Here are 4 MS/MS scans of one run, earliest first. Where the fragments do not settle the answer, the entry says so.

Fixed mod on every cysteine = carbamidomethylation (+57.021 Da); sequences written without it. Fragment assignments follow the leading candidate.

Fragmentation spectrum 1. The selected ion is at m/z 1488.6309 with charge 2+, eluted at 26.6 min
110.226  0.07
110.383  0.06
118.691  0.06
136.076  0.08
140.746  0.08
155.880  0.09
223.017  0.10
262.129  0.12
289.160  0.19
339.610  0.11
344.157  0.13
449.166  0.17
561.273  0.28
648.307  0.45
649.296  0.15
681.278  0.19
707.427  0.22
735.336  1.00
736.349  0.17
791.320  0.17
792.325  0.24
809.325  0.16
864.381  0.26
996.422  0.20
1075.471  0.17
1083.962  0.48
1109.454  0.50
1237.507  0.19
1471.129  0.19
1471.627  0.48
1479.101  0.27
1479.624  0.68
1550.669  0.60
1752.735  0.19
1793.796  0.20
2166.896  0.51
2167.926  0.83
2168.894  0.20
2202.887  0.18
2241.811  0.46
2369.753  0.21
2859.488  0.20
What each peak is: 289.160 y(3), 561.273 y(6), 648.307 y(7), 735.336 y(8), 864.381 y(9), 1109.454 y(11), 1237.507 y(12), 1550.669 y(15), 2166.896 y(20), 1083.962 y(20) 2+, 681.278 b(6), 1075.471 y(20)-NH3 2+, 449.166 b(4)-NH3, 791.320 b(7)-H2O, 792.325 b(7)-NH3, 1479.101 precursor-H2O 2+, 1479.624 precursor-NH3 2+, 344.157 int. SQQ, 136.076 immonium Y
Possible sequences:
* QSSYSQQPYNNQGQQQNMESSGSQGGR picked at isotope +1, 0.90
Intensity explained: 58%

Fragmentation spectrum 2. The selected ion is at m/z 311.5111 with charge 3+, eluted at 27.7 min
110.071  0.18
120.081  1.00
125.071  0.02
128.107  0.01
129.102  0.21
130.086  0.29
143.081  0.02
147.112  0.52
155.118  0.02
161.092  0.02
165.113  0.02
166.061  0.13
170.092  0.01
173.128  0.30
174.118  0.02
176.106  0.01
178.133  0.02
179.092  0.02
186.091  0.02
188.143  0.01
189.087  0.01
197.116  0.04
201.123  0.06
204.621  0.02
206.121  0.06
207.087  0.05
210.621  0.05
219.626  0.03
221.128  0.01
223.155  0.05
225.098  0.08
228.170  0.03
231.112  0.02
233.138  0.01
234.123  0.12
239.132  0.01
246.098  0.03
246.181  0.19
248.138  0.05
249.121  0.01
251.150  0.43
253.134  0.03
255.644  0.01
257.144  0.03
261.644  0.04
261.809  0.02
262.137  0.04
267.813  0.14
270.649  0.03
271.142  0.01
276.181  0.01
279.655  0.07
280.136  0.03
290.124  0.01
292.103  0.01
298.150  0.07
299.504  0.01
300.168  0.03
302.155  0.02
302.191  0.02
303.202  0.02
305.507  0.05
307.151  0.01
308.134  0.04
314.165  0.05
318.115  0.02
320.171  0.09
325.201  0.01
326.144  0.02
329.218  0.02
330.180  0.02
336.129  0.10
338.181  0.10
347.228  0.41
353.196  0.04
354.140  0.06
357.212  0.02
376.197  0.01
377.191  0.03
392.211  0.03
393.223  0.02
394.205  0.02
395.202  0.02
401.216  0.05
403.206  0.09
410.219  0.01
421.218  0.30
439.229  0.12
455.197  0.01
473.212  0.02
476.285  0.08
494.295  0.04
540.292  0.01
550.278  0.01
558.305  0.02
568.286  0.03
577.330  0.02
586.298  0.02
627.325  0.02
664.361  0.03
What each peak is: 147.112 y(1), 246.181 y(2), 347.228 y(3), 174.118 y(3) 2+, 494.295 y(4), 410.219 y(7) 2+, 251.150 b(2), 338.181 b(3), 439.229 b(4), 586.298 b(5), 129.102 y(1)-H2O, 130.086 y(1)-NH3, 228.170 y(2)-H2O, 329.218 y(3)-H2O, 165.113 y(3)-H2O 2+, 476.285 y(4)-H2O, 577.330 y(5)-H2O, 664.361 y(6)-H2O, 401.216 y(7)-H2O 2+, 233.138 b(2)-H2O, 320.171 b(3)-H2O, 421.218 b(4)-H2O, 568.286 b(5)-H2O, 223.155 a(2), 558.305 a(5), 305.507 precursor-H2O 3+, 161.092 int. ST-CO, 173.128 int. TV-CO, 189.087 int. ST, 201.123 int. TV, 207.087 int. HS-H2O, 221.128 int. TF-CO, 225.098 int. HS, 231.112 int. TF-H2O, 249.121 int. TF, 308.134 int. HST-H2O, 326.144 int. HST, 473.212 int. HSTF, 110.071 immonium H, 120.081 immonium F
Possible sequences:
* IHSTFTVK, 0.99
Precursor mass error: -1.3 ppm
Intensity explained: 72%

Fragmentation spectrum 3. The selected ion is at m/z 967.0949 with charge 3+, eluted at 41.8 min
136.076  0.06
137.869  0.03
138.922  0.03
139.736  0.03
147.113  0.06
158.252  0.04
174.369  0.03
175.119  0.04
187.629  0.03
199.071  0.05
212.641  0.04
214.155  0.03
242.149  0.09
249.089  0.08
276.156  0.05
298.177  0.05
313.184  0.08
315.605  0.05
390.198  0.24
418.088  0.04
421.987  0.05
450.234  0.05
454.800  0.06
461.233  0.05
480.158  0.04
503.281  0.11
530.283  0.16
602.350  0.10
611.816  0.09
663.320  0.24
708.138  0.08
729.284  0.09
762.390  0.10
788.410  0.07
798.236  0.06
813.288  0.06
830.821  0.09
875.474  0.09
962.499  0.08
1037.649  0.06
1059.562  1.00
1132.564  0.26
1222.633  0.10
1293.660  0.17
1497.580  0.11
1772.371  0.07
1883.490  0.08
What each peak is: 175.119 y(1), 663.320 y(6), 762.390 y(7), 875.474 y(8), 962.499 y(9), 1059.562 y(10), 530.283 y(10) 2+, 1222.633 y(11), 611.816 y(11) 2+, 1293.660 y(12), 249.089 b(2), 729.284 b(14)-H2O 2+, 830.821 b(16)-NH3 2+, 298.177 int. PSL, 136.076 immonium Y
Possible sequences:
* TM[Oxidation]NNSAENHTANSSMAYPSLVAMASQR, 0.85
Precursor mass error: -2.3 ppm
Intensity explained: 52%

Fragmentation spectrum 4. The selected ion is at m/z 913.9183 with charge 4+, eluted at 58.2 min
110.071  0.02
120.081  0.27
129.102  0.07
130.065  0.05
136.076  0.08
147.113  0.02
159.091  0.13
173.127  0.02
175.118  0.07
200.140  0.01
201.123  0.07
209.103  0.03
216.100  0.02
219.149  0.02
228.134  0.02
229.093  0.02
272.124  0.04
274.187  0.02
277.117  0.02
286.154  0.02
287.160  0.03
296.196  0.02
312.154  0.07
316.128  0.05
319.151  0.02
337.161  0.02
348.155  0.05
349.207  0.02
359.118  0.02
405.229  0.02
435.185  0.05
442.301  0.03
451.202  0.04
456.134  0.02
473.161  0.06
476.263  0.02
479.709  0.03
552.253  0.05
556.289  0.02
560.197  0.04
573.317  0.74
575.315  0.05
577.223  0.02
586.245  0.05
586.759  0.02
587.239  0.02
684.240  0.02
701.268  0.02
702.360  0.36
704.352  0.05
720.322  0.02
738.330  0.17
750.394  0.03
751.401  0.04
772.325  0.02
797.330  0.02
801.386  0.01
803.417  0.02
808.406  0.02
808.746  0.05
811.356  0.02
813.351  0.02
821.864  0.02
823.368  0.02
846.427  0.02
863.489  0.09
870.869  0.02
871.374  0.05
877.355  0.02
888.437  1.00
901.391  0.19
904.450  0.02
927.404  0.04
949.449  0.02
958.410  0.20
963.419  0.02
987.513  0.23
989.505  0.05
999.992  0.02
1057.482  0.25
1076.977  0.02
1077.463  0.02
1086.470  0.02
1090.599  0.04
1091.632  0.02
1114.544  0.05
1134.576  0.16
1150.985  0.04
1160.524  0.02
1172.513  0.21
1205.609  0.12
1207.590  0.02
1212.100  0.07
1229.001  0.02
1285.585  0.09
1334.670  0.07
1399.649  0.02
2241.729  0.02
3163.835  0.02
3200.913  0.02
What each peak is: 175.118 y(1), 274.187 y(2), 405.229 y(3), 476.263 y(4), 573.317 y(5), 287.160 y(5) 2+, 702.360 y(6), 888.437 y(7), 987.513 y(8), 1134.576 y(9), 1205.609 y(10), 1334.670 y(11), 209.103 b(2), 337.161 b(3), 451.202 b(5), 552.253 b(6), 738.330 b(7), 901.391 b(8), 958.410 b(9), 479.709 b(9) 2+, 1057.482 b(10), 1172.513 b(11), 586.759 b(11) 2+, 1285.585 b(12), 1399.649 b(13), 821.864 b(15) 2+, 556.289 y(5)-NH3, 319.151 b(3)-H2O, 720.322 b(7)-H2O, 813.351 b(15)-NH3 2+, 870.869 b(16)-NH3 2+, 927.404 b(17)-NH3 2+, 1076.977 b(20)-H2O 2+, 1077.463 b(20)-NH3 2+, 1150.985 b(21)-NH3 2+, 200.140 int. IN-CO, 228.134 int. IN, 229.093 int. NN, 272.124 int. GVD, 277.117 int. FE, 286.154 int. VW, 316.128 int. WE, 348.155 int. FEA, 359.118 int. NED, 435.185 int. YGVD, 473.161 int. NNED, 110.071 immonium H, 120.081 immonium F, 136.076 immonium Y, 159.091 immonium W, 871.374 b(16)-NH3 2+ isotope
Possible sequences:
* HAQGGTWYGVDINNEDIADNFEAFVWEPAMVR picked at isotope +1, 0.65
* HAQGGTWYGVDINNEDIADN[Deamidated]FEAFVWEPAMVR, 0.20

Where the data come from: The origin of the sample is Homo sapiens. Protease for the digest: trypsin. Ions fragmented via HCD.